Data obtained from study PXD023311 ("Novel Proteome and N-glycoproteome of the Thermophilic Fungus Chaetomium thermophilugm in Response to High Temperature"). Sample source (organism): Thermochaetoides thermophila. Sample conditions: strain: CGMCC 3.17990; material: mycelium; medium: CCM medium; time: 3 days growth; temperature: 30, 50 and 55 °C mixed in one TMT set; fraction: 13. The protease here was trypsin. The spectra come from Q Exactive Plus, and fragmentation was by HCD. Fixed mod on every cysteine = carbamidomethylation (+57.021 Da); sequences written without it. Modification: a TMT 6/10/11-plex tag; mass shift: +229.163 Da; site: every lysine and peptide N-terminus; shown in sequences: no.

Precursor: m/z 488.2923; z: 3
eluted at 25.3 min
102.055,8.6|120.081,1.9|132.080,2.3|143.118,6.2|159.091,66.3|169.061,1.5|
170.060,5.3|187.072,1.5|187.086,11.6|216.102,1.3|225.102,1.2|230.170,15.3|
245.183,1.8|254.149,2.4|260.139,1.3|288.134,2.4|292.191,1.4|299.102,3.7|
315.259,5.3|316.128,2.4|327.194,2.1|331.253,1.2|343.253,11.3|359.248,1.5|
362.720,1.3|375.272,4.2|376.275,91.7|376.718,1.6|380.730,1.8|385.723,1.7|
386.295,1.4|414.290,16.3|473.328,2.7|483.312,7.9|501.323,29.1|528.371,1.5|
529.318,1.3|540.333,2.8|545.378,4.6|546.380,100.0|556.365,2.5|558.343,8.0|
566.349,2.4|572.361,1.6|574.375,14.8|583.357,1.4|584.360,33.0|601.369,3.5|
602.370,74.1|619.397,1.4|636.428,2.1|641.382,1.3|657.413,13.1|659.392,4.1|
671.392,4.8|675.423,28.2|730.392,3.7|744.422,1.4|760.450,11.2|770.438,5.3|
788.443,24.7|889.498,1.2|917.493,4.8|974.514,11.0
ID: IASTWEGIK
Est. probability: 99%
Calculated mass: 1461.8597 Da | Share of listed intensity explained: 86% | Cleavages seen: 8 of 8 | From protein: Transaldolase (CTHT_0013420, G0S1F6) | Position in protein: 130-138 | Taxon: Chaetomium thermophilum | Order not fixed by the main ion series: none
Annotation:
102.055	imm. E
159.091	imm. W
169.061	int. EG-H2O
187.072	int. EG
230.170	tag ion
245.183	y2^2+
260.139	int. TW-CO
288.134	int. TW
315.259	a1
316.128	int. WE
343.253	b1
359.248	y1-NH3
376.275	y1
386.295	a2
414.290	b2
473.328	a3
483.312	b3-H2O
501.323	b3
528.371	y3-H2O
546.380	y3
574.375	a4
584.360	b4-H2O
602.370	b4
657.413	y4-H2O
675.423	y4
760.450	a5
770.438	b5-H2O
788.443	b5
889.498	a6
917.493	b6
974.514	b7